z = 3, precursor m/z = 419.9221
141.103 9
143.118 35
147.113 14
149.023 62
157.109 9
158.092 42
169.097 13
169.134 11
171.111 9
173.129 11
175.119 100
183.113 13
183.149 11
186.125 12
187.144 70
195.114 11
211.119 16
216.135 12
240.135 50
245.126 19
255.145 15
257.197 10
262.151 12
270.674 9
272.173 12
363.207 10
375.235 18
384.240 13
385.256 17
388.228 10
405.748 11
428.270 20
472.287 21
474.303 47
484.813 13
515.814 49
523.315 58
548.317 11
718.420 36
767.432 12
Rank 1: ARGVRPFVISR
Confidence: confident, 99%
Monoisotopic mass: 1256.7466 Da
Backbone bonds with an ion: 7 of 10
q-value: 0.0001
Protein: Lysosomal alpha-glucosidase (GAA, F6W5W1)
Position in protein: 610-620
Neutral mass: 1256.744 Da
Order taken from the database: A1-R2, G3-V4, P6-F7
Fragment matches: y1 = 175.119; y2 = 262.151; y3 = 375.235; y4 = 474.303; y6 = 718.420; y9++ = 515.814; b4 = 384.240; b5++ = 270.674; y1-H2O = 157.109; y1-NH3 = 158.092; y2-NH3 = 245.126; b2-NH3 = 211.119; b5-NH3 = 523.315; b7-NH3 = 767.432

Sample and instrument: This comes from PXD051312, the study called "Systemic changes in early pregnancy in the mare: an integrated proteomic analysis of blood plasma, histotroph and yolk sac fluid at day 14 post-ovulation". The sample originates from Equus caballus. Digested with trypsin. MS/MS fragmentation: HCD.